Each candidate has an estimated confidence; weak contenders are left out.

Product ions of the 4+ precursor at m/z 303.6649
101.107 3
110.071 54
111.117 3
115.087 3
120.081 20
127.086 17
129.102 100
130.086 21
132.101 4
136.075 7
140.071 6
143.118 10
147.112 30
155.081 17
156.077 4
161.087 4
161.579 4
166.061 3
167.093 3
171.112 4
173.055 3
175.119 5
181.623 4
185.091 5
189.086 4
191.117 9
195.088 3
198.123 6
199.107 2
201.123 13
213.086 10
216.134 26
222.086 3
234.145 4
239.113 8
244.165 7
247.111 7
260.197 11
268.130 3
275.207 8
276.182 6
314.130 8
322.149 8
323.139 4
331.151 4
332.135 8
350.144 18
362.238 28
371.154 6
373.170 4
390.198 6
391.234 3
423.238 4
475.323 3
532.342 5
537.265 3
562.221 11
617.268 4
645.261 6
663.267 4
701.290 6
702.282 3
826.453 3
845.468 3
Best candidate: QTHPDTGISKK 99%
Formula: C51H86N16O18
Theoretical neutral mass: 1210.6306 Da
Error: -0.1 ppm
Intensity explained: 51%
Backbone bonds with an ion: 6 of 10
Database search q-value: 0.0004
Measured neutral mass: 1210.630 Da
Assignments: 129.102 = y1-H2O | 110.071 = imm(H) | 147.112 = y1 | 362.238 = y3 | 130.086 = y1-NH3 | 350.144 = b3-NH3 | 562.221 = b5-NH3 | 213.086 = b2-NH3 | 275.207 = y2 | 371.154 = internal PDTG | 532.342 = y5 | 181.623 = y3 2+ | 423.238 = y8 2+ | 663.267 = b6-NH3 | 845.468 = y8 | 475.323 = y4 | 101.107 = imm(K)

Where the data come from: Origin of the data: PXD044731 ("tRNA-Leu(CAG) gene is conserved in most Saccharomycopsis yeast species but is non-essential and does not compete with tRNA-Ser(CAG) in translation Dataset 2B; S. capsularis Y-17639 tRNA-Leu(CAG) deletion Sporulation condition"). Sample species: Saccharomycopsis capsularis. Proteolysis: trypsin. Instrument | Q Exactive. Fragments with a clear isotope pattern were recalculated as singly charged ions.